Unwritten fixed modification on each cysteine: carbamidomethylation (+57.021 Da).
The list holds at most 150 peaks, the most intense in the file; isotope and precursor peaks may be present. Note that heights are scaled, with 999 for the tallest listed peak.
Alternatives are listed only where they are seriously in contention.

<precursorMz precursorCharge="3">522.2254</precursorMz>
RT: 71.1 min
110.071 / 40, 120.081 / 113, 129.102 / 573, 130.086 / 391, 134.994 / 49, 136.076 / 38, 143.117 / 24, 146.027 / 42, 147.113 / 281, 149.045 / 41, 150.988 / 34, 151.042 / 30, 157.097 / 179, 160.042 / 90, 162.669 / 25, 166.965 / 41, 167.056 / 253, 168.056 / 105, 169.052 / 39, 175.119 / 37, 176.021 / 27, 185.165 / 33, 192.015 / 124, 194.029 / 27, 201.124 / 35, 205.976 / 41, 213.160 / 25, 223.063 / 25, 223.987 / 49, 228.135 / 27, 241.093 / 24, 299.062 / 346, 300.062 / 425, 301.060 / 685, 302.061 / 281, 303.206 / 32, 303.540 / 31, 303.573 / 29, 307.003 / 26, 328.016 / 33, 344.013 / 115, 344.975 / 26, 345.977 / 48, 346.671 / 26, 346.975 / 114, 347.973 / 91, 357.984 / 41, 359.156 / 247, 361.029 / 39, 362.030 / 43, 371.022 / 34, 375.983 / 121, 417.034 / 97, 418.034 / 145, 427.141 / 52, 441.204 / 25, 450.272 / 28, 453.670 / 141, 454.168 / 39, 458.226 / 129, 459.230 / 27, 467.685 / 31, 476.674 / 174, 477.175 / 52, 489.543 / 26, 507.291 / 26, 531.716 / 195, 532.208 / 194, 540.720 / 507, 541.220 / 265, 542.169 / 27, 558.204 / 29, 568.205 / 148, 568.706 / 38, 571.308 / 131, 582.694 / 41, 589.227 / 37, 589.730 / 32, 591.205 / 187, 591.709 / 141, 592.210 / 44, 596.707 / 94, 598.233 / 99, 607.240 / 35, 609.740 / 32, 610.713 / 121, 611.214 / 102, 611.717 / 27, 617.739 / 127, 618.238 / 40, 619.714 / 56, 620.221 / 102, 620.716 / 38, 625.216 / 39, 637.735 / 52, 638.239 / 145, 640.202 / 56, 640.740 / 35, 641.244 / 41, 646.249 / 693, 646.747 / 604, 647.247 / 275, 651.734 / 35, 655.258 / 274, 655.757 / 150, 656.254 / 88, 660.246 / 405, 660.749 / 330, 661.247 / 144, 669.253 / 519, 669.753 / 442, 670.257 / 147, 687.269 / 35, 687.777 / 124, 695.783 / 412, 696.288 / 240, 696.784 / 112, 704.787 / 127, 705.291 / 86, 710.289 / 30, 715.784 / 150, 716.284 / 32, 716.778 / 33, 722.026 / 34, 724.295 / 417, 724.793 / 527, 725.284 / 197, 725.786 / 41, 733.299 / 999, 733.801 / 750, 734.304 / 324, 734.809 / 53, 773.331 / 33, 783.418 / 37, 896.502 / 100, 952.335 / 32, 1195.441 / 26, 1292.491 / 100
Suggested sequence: no peptide assigned
Neutral mass: 1563.654 Da

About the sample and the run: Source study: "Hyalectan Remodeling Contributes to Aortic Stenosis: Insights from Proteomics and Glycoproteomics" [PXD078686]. This sample is of Homo sapiens origin. Recorded for this sample: material: aortic valve leaflet; extract: 4 M guanidine hydrochloride extract (core matrisome), deglycosylated. Enzyme: trypsin. Note that the data were acquired on Q Exactive HF with HCD fragmentation.